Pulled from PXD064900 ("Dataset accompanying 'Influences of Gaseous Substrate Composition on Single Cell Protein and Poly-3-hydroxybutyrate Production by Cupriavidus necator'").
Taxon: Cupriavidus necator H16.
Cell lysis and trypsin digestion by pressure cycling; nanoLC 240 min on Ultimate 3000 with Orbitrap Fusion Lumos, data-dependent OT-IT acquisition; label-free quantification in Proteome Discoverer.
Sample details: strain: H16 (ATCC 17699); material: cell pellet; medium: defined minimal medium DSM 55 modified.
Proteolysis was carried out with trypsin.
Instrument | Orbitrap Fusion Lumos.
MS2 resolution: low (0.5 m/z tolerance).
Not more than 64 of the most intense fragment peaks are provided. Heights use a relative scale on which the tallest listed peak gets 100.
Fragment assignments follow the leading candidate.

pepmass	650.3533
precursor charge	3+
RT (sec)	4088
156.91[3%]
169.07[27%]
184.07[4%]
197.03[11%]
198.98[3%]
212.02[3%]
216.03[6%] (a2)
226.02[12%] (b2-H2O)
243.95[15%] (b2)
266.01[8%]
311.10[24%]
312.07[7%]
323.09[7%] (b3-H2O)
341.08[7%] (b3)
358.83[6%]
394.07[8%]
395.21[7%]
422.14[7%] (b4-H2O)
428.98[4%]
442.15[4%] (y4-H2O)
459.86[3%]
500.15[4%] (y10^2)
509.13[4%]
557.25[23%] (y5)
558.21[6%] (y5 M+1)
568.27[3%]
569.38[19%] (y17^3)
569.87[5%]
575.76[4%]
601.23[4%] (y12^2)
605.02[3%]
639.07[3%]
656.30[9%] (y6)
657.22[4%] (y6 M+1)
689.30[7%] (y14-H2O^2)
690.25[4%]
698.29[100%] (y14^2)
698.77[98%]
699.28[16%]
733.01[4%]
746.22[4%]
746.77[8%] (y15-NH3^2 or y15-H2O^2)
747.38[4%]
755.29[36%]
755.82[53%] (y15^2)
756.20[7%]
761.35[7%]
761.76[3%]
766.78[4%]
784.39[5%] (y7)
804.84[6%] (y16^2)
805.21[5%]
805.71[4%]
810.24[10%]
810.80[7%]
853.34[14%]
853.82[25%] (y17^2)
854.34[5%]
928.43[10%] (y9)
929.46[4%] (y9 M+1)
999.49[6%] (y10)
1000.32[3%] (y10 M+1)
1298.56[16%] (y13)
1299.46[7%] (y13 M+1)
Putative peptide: ENPVNPPTTAGSKVPLTAR, very strong
Modifications: none
Calculated monoisotopic mass: 1948.0378 Da
Intensity explained: 50%
Bond coverage: 11 of 18
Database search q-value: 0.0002
Protein: Outer membrane receptor, TonB dependent (fhuE, Q0K0L0)
Residues: 84-102
Species: Cupriavidus necator
Residues whose order the peaks leave open: E1-N2, G11-S12, P15-R19